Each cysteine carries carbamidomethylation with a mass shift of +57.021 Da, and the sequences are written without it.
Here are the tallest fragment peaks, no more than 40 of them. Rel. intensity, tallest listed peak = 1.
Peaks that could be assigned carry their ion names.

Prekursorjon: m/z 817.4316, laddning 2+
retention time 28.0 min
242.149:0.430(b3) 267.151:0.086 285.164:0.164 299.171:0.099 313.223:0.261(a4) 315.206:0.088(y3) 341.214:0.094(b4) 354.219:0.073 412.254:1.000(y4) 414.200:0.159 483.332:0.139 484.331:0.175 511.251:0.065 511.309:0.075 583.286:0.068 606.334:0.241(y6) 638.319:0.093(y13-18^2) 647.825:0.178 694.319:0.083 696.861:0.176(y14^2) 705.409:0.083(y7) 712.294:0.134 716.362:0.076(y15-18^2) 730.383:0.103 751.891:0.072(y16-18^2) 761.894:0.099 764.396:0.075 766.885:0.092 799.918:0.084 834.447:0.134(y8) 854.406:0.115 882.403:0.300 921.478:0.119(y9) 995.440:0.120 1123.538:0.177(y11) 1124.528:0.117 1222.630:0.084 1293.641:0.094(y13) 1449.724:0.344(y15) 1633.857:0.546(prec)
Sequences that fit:
1. LAGVGLDSSEVGHPPAK (prob. 0.99)
Mods: none; Elemental formula: C71H116N20O24; Theoretical neutral mass: 1632.8471 Da; Share of listed intensity explained: 60%; Backbone bonds with an ion: 10 of 16; Order not fixed by the main ion series: L1-A2, G5-L6, D7-S8, G12-H13, P15-K17

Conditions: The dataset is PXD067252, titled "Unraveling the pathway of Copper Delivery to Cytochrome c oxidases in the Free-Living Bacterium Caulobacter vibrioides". Sample source (organism): Caulobacter vibrioides NA1000. Sample conditions: strain: NA1000; material: whole cells. Protease for the digest: trypsin. Instrument: timsTOF Pro.